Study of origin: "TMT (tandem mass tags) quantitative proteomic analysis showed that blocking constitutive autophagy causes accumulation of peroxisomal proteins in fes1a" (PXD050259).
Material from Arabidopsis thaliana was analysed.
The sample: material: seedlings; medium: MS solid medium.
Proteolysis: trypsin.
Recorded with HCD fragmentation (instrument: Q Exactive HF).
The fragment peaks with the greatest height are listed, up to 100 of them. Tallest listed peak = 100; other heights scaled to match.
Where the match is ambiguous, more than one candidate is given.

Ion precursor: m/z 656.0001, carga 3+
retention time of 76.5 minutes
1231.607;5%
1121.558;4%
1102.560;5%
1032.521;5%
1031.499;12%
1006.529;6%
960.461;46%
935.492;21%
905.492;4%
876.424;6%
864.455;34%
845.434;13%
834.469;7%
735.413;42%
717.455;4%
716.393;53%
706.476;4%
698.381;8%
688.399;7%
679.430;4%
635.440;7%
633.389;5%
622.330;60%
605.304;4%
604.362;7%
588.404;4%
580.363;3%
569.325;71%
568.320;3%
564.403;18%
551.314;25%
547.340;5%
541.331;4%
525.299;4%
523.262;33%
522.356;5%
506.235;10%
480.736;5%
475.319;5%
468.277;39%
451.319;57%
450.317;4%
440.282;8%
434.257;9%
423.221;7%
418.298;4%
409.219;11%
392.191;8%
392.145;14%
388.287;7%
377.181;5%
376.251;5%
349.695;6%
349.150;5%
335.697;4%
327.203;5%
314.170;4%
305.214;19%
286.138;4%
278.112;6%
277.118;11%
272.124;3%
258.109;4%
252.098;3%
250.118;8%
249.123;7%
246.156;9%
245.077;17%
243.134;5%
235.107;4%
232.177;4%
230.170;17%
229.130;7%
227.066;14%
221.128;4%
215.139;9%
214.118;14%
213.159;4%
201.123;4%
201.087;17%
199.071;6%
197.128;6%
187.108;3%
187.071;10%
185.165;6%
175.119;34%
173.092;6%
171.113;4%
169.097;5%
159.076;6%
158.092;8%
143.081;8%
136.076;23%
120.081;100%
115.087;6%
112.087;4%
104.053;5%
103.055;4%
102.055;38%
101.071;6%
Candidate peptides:
1. [TMTpro]-YTFEDAAEIVNYAR (confidence 99%)
Molecular formula: C83[13C]7H133N19[15N]2O28
Error: -1.0 ppm
Bonds covered: 13 of 13
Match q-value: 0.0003
Neutral mass: 1964.978 Da
Order not shown by the fragments: none
Ions assigned:
* 175.12 = y1
* 246.16 = y2
* 409.22 = y3
* 523.26 = y4
* 622.33 = y5
* 735.41 = y6
* 864.46 = y7
* 935.49 = y8
* 1006.53 = y9
* 1121.56 = y10
* 468.28 = b1
* 569.33 = b2
* 716.39 = b3
* 845.43 = b4
* 960.46 = b5
* 1031.50 = b6
* 158.09 = y1-17
* 229.13 = y2-17
* 392.19 = y3-17
* 506.24 = y4-17
* 605.30 = y5-17
* 551.31 = b2-18
* 698.38 = b3-18
* 440.28 = a1
* 541.33 = a2
* 688.40 = a3
* 115.09 = internal AA-28
* 143.08 = internal AA
* 159.08 = internal DA-28
* 173.09 = internal AE-28
* 185.17 = internal IV-28
* 187.07 = internal DA
* 201.09 = internal AE
* 213.16 = internal IV
* 214.12 = internal VN
* 215.14 = internal EI-28
* 221.13 = internal TF-28
* 227.07 = internal ED-18
* 235.11 = internal YA
* 243.13 = internal EI
* 245.08 = internal ED
* 249.12 = internal TF
* 250.12 = internal NY-28
* 258.11 = internal DAA
* 272.12 = internal AAE
* 277.12 = internal FE
* 278.11 = internal NY
* 314.17 = internal AEI
* 327.20 = internal IVN
* 349.15 = internal NYA
* 377.18 = internal VNY
* 392.15 = internal FED
* 102.06 = Imm-E
* 112.09 = Imm-R-17
* 120.08 = Imm-F
* 136.08 = Imm-Y
* 305.21 = tag ion